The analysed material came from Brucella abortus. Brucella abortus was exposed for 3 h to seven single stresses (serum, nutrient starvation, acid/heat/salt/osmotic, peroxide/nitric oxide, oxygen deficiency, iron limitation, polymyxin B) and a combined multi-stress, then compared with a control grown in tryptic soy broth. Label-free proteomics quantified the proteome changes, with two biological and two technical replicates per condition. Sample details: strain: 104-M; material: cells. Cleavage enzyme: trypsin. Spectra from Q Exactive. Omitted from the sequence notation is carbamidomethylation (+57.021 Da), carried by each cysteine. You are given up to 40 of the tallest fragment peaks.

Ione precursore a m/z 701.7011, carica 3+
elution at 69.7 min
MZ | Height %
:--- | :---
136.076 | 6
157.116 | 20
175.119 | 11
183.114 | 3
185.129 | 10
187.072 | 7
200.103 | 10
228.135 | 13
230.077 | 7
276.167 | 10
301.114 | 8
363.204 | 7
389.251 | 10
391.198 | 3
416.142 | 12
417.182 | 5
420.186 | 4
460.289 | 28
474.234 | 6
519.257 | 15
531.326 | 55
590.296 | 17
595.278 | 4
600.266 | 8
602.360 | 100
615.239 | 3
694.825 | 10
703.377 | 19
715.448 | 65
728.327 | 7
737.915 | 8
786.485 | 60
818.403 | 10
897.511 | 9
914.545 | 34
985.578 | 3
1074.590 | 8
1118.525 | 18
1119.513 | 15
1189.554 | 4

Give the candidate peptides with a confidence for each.
  VGAYGAALDANDAQALAAALTR, near certain

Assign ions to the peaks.
175.119,y1
276.167,y2
389.251,y3
460.289,y4
531.326,y5
602.360,y6
715.448,y7
786.485,y8
914.545,y9
985.578,y10
228.135,b3
391.198,b4
519.257,b6
590.296,b7
703.377,b8
818.403,b9
1118.525,b12
1189.554,b13
897.511,y9-NH3
363.204,a4
185.129,int AL
187.072,int DA
200.103,int AQ
230.077,int ND
301.114,int DAN
416.142,int DAND
136.076,Y immonium

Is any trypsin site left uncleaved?
Zero missed sites.

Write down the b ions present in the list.
b3, b4, b6, b7, b8, b9, b12 and b13.